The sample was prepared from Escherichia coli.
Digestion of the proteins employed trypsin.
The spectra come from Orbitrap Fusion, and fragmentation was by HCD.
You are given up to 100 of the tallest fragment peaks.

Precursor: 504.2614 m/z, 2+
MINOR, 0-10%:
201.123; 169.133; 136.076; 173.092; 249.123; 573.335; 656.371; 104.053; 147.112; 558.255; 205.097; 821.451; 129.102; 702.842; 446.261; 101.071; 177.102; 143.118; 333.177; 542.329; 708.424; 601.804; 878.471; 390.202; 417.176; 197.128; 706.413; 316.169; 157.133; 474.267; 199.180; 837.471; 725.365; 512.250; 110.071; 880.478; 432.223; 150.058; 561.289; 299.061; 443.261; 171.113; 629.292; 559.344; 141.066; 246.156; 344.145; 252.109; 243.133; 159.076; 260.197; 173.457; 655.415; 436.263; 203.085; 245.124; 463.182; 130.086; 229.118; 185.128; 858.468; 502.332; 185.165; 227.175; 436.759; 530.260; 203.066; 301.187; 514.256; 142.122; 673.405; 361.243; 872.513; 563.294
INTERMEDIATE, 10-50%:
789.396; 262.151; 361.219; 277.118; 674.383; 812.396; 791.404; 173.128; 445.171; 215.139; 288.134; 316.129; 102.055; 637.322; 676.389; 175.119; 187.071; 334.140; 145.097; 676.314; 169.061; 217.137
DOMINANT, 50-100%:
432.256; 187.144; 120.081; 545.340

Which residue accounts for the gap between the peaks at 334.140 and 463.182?
Observed 129.042, residue mass 129.043, matched to glutamate (E).

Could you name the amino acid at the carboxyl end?
Arginine (R).

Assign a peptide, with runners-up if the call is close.
EGFELAVSR (very likely) / GEFEERLK (long shot)
More than one peptide fits the precursor and some of the fragments.

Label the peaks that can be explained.
175.119: y1
262.151: y2
361.219: y3
432.256: y4
545.340: y5
674.383: y6
821.451: y7
878.471: y8
187.071: b2
334.140: b3
463.182: b4
245.124: y2-NH3
656.371: y6-H2O
169.061: b2-H2O
316.129: b3-H2O
445.171: b4-H2O
558.255: b5-H2O
629.292: b6-H2O
102.055: a1
159.076: a2
143.118: internal AV-CO
157.133: internal LA-CO
171.113: internal AV
177.102: internal GF-CO
185.128: internal LA
205.097: internal GF
215.139: internal EL-CO
243.133: internal EL
249.123: internal FE-CO
277.118: internal FE
390.202: internal FEL
120.081: F immonium